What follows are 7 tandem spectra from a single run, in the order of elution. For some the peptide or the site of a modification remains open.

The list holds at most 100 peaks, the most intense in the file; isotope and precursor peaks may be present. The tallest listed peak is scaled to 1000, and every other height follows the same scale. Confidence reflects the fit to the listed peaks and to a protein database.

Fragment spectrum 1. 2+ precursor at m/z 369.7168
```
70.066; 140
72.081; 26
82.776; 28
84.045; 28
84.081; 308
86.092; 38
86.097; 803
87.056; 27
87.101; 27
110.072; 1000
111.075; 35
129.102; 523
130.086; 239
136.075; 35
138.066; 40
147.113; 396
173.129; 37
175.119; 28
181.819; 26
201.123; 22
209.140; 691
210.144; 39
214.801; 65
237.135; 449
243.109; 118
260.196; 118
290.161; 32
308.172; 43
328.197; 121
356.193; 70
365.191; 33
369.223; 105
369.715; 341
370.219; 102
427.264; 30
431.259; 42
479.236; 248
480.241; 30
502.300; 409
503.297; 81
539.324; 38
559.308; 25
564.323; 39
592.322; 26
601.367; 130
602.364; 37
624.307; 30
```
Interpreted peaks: 110.072 -> immonium H | 86.097 -> immonium L/I | 209.140 -> a2 | 129.102 -> y1-H2O | 237.135 -> b2 | 502.300 -> y5 | 147.113 -> y1 | 369.715 -> p++ | 84.081 -> immonium K-NH3 | 479.236 -> b5 | 130.086 -> y1-NH3 | 601.367 -> y6 | 243.109 -> int AGN | 260.196 -> y2 | 370.219 -> p++ M+1 | 356.193 -> int AGNL | 308.172 -> b3 | 431.259 -> y4 | 564.323 -> a6 | 210.144 -> a2 M+1 | 111.075 -> immonium H M+1 | 365.191 -> b4 | 290.161 -> b3-H2O | 480.241 -> b5 M+1 | 87.101 -> immonium L/I M+1 | 87.056 -> immonium N | 592.322 -> b6 | 72.081 -> immonium V
Ranking: {"HVAGNLK": "99%"}

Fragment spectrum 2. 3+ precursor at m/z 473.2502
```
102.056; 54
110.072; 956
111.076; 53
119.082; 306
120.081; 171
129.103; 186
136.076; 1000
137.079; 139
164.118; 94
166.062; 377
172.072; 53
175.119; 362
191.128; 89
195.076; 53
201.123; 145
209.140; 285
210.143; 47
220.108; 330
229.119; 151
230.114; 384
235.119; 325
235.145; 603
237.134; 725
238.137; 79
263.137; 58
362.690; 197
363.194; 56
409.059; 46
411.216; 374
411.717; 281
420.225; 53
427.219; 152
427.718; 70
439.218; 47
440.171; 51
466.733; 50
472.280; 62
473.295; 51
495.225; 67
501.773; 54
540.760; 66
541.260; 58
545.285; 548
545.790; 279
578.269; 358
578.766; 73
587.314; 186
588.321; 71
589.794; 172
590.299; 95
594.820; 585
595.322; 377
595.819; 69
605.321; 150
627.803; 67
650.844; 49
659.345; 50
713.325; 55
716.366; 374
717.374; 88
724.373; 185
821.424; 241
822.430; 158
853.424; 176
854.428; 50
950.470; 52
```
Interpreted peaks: 594.820 -> y10++ | 545.285 -> y9++ | 230.114 -> b2 | 595.322 -> y10++ M+1 | 716.366 -> b7 | 175.119 -> y1 | 545.790 -> y9++ M+1 | 717.374 -> b7 M+1 | 595.819 -> y10++ M+2 | 102.056 -> immonium E | 501.773 -> y8++
Ranking: {"TQVSTQAEQ(deam)LRR": "40%", "TQVSTQ(deam)AEQLRR": "40%"}
Same sequence; the site is what is uncertain.

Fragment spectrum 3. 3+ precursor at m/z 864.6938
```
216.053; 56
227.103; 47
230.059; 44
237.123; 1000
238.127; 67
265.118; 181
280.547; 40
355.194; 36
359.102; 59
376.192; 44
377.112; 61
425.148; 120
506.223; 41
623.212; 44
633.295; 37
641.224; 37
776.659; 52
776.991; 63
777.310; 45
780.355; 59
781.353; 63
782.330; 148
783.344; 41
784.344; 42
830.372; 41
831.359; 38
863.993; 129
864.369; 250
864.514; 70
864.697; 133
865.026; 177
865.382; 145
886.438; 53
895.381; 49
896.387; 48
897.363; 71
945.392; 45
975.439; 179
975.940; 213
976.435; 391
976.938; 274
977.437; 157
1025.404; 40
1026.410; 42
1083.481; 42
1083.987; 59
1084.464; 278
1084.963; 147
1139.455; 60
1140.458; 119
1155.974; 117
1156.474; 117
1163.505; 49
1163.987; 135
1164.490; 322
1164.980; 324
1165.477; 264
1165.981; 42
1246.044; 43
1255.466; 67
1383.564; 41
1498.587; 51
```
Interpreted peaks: 237.123 -> a2 | 976.435 -> y16++ | 1164.490 -> y19++ | 1084.464 -> y18++ | 976.938 -> y16++ M+1 | 265.118 -> b2 | 865.026 -> p+++ M+1 | 977.437 -> y16++ M+2 | 782.330 -> y6 | 1084.963 -> y18++ M+1 | 864.697 -> p+++ | 425.148 -> b3 | 1140.458 -> y9 | 1155.974 -> y19-NH3++ | 1156.474 -> y19-NH3++ M+1 | 897.363 -> y7 | 238.127 -> a2 M+1 | 1255.466 -> y10 | 776.991 -> y19+++ M+1 | 377.112 -> int C(cam)SE | 359.102 -> int C(cam)SE-H2O | 776.659 -> y19+++ | 1498.587 -> y12 | 227.103 -> int EP | 623.212 -> b5-H2O | 1026.410 -> y8 | 506.223 -> y4 | 1383.564 -> y11 | 641.224 -> b5
Ranking: {"TYC(cam)SEPEKVDKDNEDFQ(deam)ESN(deam)R": "90%"}

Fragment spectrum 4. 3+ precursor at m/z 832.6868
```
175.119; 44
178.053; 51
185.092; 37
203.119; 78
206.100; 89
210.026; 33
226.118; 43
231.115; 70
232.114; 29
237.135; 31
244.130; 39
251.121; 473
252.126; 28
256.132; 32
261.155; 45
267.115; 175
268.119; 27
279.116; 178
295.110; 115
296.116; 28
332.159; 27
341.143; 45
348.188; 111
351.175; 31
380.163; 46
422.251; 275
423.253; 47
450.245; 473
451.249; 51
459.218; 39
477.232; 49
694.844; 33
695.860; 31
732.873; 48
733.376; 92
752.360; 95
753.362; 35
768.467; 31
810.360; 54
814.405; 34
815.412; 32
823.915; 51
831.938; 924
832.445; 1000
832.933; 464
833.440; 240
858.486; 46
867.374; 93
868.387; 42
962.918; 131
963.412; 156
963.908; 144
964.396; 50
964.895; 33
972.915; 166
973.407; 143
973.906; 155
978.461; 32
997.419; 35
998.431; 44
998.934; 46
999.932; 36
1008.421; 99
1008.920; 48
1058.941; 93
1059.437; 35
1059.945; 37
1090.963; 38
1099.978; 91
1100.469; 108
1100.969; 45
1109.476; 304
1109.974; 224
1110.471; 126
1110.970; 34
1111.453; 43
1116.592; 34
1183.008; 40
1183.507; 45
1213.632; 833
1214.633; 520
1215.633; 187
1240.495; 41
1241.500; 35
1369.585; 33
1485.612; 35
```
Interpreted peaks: 251.121 -> a2 | 1109.476 -> y19++ | 1109.974 -> y19++ M+1 | 279.116 -> b2 | 972.915 -> y16++ | 1110.471 -> y19++ M+2 | 348.188 -> y3 | 1008.421 -> y17++ | 752.360 -> y6 | 867.374 -> y7 | 1058.941 -> y18++ | 964.396 -> y16-NH3++ | 477.232 -> y4 | 1008.920 -> y17++ M+1 | 380.163 -> b3 | 1183.507 -> y20++ M+1 | 261.155 -> y2 | 1111.453 -> y9 | 1240.495 -> y10 | 1183.008 -> y20++ | 244.130 -> y2-NH3 | 459.218 -> y4-H2O | 1059.945 -> y18++ M+2 | 1059.437 -> y18++ M+1 | 1241.500 -> y10 M+1 | 753.362 -> y6 M+1 | 1110.970 -> y19++ M+3 | 964.895 -> y16-NH3++ M+1 | 252.126 -> a2 M+1
Ranking: {"MFTTAPDQVDKEDEDFQESNK with a sodium ion in place of a proton (+21.982 Da) (unlocalised)": "90%"}

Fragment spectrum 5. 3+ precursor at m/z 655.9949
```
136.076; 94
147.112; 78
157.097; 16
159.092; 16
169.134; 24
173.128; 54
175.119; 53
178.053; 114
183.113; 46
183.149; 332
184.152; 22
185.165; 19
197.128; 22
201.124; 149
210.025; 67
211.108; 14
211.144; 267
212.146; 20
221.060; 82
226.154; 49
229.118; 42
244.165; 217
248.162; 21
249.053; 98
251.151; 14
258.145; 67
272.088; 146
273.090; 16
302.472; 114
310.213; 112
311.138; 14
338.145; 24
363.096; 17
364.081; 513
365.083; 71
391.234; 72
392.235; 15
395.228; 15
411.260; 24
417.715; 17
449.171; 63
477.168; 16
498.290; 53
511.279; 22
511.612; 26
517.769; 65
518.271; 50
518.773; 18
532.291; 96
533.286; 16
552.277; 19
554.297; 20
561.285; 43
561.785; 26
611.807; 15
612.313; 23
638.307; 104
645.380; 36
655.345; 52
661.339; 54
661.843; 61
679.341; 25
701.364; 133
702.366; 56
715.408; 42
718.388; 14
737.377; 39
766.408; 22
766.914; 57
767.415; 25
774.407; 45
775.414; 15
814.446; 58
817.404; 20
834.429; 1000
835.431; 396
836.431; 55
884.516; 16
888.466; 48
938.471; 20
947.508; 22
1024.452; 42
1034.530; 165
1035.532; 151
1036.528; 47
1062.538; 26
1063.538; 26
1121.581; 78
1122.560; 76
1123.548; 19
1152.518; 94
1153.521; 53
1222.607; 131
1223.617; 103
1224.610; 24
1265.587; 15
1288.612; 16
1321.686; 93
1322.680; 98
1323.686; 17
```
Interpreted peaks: 244.165 -> y2 | 201.124 -> a2 | 701.364 -> y5 | 1152.518 -> b10 | 136.076 -> immonium Y | 147.112 -> y1 | 391.234 -> y3 | 814.446 -> y6 | 702.366 -> y5 M+1 | 1153.521 -> b10 M+1 | 226.154 -> y2-H2O | 229.118 -> b2 | 1024.452 -> b9 | 679.341 -> b6 | 554.297 -> y4 | 1265.587 -> b11 | 392.235 -> y3 M+1 | 211.108 -> b2-H2O
Ranking: {"VQ(deam)EAHLTEDQIFYFPK": "98%"}

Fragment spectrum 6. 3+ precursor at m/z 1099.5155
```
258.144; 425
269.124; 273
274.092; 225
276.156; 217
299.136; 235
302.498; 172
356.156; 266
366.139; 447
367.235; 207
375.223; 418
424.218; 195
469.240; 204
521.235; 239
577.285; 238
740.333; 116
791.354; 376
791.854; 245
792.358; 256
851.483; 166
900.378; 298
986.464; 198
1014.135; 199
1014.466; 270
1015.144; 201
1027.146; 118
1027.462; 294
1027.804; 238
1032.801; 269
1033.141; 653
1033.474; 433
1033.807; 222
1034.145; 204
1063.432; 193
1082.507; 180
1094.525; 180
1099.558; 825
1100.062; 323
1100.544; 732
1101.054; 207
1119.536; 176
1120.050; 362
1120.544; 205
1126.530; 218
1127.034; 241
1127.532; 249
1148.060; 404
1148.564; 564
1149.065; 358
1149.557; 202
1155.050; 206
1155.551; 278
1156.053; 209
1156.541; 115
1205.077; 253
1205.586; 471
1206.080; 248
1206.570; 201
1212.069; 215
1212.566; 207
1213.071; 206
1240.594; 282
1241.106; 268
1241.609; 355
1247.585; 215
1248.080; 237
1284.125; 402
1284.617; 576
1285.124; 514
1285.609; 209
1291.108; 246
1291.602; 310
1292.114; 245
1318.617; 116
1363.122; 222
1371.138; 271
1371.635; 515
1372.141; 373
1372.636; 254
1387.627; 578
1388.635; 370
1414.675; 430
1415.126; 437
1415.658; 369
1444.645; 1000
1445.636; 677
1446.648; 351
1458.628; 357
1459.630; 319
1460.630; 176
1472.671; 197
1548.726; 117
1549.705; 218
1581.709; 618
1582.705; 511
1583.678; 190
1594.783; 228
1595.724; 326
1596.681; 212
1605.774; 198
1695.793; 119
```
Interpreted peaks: no ion series assigned
Ranking: not identified

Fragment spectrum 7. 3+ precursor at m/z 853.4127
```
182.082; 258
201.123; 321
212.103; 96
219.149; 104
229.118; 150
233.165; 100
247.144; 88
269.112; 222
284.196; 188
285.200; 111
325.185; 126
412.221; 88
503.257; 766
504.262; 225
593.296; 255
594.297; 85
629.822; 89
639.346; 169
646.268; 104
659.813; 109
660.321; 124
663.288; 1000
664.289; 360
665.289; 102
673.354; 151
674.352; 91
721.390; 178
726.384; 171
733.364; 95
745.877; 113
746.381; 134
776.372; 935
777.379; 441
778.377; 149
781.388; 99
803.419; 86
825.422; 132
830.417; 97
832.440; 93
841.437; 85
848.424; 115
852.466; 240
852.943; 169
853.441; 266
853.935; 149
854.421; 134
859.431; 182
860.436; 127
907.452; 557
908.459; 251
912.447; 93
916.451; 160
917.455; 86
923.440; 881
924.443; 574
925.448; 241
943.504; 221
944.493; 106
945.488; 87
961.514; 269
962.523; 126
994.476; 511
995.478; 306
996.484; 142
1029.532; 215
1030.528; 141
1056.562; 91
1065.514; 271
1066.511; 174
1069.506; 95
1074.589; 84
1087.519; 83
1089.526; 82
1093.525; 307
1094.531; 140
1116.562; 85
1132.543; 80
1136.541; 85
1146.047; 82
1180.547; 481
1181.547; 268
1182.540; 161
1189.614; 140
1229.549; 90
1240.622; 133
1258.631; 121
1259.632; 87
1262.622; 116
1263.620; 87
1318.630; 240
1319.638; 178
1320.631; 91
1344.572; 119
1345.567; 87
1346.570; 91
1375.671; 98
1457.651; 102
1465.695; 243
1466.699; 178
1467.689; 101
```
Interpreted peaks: 907.452 -> y8 | 1180.547 -> b20-NH3++ | 1093.525 -> y9 | 1065.514 -> y18++ | 182.082 -> y1 | 593.296 -> y5 | 908.459 -> y8 M+1 | 1465.695 -> b12 | 1318.630 -> b11 | 269.112 -> y2 | 1029.532 -> b8 | 859.431 -> b6 | 1466.699 -> b12 M+1 | 1319.638 -> b11 M+1 | 721.390 -> y6 | 916.451 -> b7 | 673.354 -> b5 | 1030.528 -> b8 M+1 | 1094.531 -> y9 M+1 | 1240.622 -> y10 | 860.436 -> b6 M+1 | 325.185 -> int PNL | 659.813 -> b11++ | 1467.689 -> b12 M+2 | 733.364 -> b12++ | 674.352 -> b5 M+1 | 1320.631 -> b11 M+2 | 412.221 -> int GEKP | 917.455 -> b7 M+1 | 1136.541 -> b19-H2O++ | 594.297 -> y5 M+1 | 1116.562 -> b9
Ranking: {"KHYLMWGLSSDFWGEKPNLSY": "99%"}

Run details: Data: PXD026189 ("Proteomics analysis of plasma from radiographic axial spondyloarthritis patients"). The specimen is from Homo sapiens. Plasma proteomics of biologic-naive axial spondyloarthritis patients before and during treatment with the TNF inhibitor adalimumab, sampled at baseline, day 3-5, week 2 and week 14. Patients were classified as responders or non-responders by ASAS20 at week 14 to find markers of treatment effect and response. Sample conditions: material: depleted plasma; treatment: adalimumab; clinical group: axial spondyloarthritis, non-responder. The proteins underwent trypsin digestion. The instrument was Q Exactive HF.